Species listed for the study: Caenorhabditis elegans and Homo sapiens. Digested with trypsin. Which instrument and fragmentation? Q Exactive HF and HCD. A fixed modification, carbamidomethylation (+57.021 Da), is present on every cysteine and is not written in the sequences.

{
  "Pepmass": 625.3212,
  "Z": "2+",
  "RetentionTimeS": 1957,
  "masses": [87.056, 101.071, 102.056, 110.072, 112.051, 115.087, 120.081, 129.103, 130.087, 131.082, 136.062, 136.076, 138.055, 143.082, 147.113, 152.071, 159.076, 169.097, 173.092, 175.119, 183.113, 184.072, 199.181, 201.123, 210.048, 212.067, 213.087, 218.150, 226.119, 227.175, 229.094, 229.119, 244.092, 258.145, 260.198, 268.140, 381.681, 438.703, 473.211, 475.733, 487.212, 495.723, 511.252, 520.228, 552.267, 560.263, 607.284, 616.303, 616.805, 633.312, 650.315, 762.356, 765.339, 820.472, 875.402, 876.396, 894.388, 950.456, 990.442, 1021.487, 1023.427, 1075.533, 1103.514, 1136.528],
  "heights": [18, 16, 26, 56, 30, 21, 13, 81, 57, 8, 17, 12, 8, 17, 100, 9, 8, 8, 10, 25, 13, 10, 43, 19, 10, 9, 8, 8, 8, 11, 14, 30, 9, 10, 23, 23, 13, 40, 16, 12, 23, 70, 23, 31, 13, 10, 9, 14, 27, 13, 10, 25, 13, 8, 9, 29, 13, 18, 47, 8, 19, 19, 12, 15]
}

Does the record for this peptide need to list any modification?
Yes, it carries cyclisation to pyroglutamate on the N-terminus.

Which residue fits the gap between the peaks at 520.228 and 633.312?
It works out to 113.084, which fits leucine or isoleucine (L/I) (residue mass 113.084).

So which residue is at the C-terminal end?
Lysine, i.e. K.

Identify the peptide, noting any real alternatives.
(-17.03)-QRHDLENNLK
Chance of being right: 0.99

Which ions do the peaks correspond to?
- y1, 147.113
- y2, 260.198
- b2, 268.140
- b4, 520.228
- b5, 633.312
- b6, 762.356
- b6(2+), 381.681
- b7, 876.396
- b7(2+), 438.703
- b8, 990.442
- b8(2+), 495.723
- b9(2+), 552.267
- y1-H2O, 129.103
- y1-NH3, 130.087
- b8-NH3(2+), 487.212
- p-NH3(2+), 616.805
- internal-DL-CO, 201.123
- internal-NN, 229.094
- internal-DL, 229.119
- internal-EN, 244.092
- imm(N), 87.056
- imm(Q), 101.071
- imm(E), 102.056
- imm(H), 110.072